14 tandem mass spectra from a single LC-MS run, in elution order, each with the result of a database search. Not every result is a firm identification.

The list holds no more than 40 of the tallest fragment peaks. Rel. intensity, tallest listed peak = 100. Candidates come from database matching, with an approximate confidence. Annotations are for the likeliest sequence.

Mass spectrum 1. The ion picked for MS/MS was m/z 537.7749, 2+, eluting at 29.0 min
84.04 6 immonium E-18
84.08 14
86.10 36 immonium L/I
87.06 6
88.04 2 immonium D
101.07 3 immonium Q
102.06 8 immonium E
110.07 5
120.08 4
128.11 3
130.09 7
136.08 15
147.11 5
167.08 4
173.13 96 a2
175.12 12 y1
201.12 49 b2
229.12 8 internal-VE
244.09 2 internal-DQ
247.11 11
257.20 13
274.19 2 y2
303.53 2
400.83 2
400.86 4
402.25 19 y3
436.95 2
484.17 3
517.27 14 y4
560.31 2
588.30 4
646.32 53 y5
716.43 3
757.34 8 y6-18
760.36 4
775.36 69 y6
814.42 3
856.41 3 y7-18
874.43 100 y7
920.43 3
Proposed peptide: SIVEEDQVR
Confidence: 0.99
Not ruled out: nothing close
Chemical formula: C44H75N13O18; Error: -0.1 ppm; Intensity explained: 81%

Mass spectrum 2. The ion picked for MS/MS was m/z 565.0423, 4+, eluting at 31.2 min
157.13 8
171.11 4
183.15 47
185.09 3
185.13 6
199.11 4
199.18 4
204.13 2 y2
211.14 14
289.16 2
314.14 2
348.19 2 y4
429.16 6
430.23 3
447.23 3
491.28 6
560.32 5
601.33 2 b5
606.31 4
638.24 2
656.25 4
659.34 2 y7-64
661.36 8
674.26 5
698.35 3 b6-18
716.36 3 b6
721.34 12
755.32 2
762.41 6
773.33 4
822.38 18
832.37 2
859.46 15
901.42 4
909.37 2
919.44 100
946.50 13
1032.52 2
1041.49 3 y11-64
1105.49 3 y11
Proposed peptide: KNETKDPILLSGTHVM(ox)EGSGK
Confidence: 0.90
Not ruled out: nothing close
Chemical formula: C95H161N27O34S; Error: -0.8 ppm; Intensity explained: 6%
Likely co-fragmented peptide: AISPTTINTGR, 2+, precursor 565.81. Ions: 185.13 = b2; 447.23 = y4; 560.32 = y5; 661.36 = y6; 762.41 = y7; 859.46 = y8; 946.50 = y9

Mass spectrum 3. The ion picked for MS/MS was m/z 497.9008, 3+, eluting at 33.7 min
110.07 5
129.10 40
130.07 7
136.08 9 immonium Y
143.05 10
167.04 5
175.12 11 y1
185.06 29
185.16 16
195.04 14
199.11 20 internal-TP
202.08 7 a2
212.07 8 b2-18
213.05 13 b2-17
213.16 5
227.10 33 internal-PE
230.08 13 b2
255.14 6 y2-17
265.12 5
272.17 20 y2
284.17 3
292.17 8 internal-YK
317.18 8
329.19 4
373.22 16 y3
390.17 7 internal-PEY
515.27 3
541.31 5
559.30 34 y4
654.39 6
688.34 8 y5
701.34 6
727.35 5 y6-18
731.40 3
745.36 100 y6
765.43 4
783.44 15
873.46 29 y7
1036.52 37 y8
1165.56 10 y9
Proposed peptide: DNPEYKGEWTPR
Confidence: 0.99
Not ruled out: nothing close
Chemical formula: C66H94N18O22; Error: +1.0 ppm; Intensity explained: 67%

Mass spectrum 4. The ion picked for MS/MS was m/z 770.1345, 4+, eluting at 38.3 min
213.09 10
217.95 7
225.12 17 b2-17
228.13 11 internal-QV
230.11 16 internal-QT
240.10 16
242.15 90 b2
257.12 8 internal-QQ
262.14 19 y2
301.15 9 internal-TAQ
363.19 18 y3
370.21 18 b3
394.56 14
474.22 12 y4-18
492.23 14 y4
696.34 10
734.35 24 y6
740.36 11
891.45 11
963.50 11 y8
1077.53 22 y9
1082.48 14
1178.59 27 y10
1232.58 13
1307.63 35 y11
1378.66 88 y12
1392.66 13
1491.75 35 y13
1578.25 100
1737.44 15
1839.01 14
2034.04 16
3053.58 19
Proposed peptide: IQQVDTDKETAQTQLAETNTKLEETDK
Confidence: 0.90
Not ruled out: nothing close
Chemical formula: C127H213N35O53; Error: +1.3 ppm; Intensity explained: 63%

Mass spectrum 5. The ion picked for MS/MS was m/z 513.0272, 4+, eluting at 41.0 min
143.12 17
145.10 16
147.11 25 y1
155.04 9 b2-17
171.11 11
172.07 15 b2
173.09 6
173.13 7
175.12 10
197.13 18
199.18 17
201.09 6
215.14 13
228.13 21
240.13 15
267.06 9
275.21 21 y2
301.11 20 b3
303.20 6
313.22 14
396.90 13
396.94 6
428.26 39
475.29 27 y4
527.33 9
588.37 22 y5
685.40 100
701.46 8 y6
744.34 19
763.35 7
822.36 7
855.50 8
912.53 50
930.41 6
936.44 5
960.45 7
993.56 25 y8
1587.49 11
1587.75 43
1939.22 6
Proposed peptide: NGELITANDKYEILAEKK
Confidence: 0.90
Not ruled out: nothing close
Chemical formula: C90H149N23O31; Error: +0.3 ppm; Intensity explained: 25%

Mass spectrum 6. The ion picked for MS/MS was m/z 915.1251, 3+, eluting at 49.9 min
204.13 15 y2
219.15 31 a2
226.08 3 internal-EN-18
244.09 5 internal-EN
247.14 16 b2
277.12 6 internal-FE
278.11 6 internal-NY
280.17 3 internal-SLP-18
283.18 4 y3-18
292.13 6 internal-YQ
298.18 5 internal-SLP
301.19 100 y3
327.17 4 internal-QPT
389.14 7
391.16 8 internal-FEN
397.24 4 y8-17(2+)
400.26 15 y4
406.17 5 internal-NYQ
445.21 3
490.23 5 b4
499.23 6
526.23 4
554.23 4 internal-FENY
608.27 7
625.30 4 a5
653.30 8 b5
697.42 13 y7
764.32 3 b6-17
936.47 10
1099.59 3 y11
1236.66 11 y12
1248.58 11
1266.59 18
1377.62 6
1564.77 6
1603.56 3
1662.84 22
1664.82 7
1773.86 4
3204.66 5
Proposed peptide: VFENYQPTQTAEVHSDSLPTVVPGK
Confidence: 0.90
Not ruled out: nothing close
Chemical formula: C122H187N31O41; Error: +1.2 ppm; Intensity explained: 70%

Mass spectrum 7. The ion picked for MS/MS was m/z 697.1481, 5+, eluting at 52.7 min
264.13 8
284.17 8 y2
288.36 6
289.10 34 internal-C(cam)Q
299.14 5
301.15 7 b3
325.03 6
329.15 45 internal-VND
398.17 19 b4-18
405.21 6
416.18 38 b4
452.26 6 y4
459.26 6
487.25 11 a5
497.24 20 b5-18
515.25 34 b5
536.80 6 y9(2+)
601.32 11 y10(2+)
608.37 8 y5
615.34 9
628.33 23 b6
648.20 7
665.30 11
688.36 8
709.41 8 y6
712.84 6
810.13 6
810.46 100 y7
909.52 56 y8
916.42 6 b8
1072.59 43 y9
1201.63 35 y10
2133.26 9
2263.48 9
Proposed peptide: SVNDVIC(cam)QVGQVNHEVSTQSVEYVTTRPAHK
Confidence: 0.90
Not ruled out: nothing close
Chemical formula: C147H237N45O51S; Error: -0.4 ppm; Intensity explained: 84%

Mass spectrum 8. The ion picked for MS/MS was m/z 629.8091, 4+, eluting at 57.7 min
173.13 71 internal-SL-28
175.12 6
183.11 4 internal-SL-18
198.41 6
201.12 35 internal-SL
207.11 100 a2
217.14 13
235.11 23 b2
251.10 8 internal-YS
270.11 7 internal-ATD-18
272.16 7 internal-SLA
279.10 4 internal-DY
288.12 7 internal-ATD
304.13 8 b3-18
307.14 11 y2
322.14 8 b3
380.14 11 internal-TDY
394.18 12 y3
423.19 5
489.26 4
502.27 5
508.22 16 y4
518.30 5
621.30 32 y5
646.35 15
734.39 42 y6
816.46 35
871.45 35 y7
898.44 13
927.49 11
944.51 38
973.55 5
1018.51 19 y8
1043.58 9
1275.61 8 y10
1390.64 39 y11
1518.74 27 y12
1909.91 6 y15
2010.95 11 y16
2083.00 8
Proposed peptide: AYSLATDYLKDEQFHLLNSC(cam)K
Confidence: 0.99
Not ruled out: nothing close
Chemical formula: C112H170N28O36S; Error: +0.8 ppm; Intensity explained: 75%

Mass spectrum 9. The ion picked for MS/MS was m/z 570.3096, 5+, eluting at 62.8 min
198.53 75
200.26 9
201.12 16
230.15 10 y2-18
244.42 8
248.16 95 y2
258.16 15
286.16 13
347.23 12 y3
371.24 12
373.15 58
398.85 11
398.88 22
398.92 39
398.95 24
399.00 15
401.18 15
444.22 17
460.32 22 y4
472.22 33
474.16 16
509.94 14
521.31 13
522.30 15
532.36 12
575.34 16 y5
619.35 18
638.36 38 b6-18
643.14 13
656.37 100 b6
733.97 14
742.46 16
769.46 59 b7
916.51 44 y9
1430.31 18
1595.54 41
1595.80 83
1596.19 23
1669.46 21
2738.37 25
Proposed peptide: GLRLESILTTHHHLDHAGGNLDLVTK
Confidence: 0.90
Not ruled out: nothing close
Chemical formula: C124H203N39O38; Error: -1.2 ppm; Intensity explained: 35%

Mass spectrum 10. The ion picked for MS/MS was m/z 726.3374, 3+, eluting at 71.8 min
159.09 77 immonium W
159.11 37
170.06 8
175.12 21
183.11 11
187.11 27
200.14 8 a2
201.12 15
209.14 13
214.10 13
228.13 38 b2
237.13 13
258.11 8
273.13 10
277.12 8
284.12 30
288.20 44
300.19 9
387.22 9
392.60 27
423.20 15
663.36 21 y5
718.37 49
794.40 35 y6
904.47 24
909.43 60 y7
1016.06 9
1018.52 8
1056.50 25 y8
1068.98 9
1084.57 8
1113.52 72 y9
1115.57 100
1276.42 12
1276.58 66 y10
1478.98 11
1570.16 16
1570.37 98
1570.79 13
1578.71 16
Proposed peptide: INWWDSVYGFDMSC(cam)IRK
Confidence: 0.90
Not ruled out: nothing close
Chemical formula: C99H141N25O27S2; Error: +1.5 ppm; Intensity explained: 37%

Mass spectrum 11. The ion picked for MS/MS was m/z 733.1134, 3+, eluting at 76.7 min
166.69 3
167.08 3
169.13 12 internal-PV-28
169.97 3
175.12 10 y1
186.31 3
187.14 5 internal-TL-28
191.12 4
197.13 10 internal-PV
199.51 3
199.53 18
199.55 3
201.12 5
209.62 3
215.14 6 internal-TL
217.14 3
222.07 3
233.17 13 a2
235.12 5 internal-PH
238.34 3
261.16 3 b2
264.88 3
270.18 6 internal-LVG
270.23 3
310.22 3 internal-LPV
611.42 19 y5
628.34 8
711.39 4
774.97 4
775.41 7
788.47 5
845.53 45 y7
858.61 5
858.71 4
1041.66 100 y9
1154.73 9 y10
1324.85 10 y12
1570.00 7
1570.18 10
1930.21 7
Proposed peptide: FLQNGTLVGLLPVPHPILIR
Confidence: 0.90
Not ruled out: nothing close
Chemical formula: C105H173N27O24; Error: +1.7 ppm; Intensity explained: 68%

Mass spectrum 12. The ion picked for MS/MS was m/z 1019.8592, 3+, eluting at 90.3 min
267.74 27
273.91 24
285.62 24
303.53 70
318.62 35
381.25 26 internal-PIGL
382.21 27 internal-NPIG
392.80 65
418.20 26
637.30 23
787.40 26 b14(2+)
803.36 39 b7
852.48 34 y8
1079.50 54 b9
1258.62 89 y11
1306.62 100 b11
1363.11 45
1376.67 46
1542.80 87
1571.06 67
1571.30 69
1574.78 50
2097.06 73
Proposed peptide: VSRDTDEYLINPIGLLYNELTASSFVK
Confidence: 0.60
Not ruled out: nothing close

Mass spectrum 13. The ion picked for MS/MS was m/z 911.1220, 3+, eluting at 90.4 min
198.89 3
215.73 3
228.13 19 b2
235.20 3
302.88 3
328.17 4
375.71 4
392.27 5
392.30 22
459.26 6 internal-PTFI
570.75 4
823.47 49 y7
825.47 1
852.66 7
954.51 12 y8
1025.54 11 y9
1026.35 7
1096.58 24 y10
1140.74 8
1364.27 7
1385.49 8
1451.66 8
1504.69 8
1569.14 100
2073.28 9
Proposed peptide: LNVDELESAAETYSIAAMPTFIAFK
Confidence: 0.60
Not ruled out: nothing close

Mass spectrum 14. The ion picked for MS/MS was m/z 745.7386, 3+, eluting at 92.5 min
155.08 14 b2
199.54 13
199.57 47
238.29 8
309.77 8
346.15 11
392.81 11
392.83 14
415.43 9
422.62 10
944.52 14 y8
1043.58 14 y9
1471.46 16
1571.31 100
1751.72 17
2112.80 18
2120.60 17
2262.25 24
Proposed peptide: GPGTAFAFAMKLVELLC(cam)GKPK
Confidence: 0.60
Not ruled out: nothing close

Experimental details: Organism of origin: Schistosoma mansoni. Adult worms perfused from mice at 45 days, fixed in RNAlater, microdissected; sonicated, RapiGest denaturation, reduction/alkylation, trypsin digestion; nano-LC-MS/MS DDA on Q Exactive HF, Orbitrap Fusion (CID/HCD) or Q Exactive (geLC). enzyme=trypsin.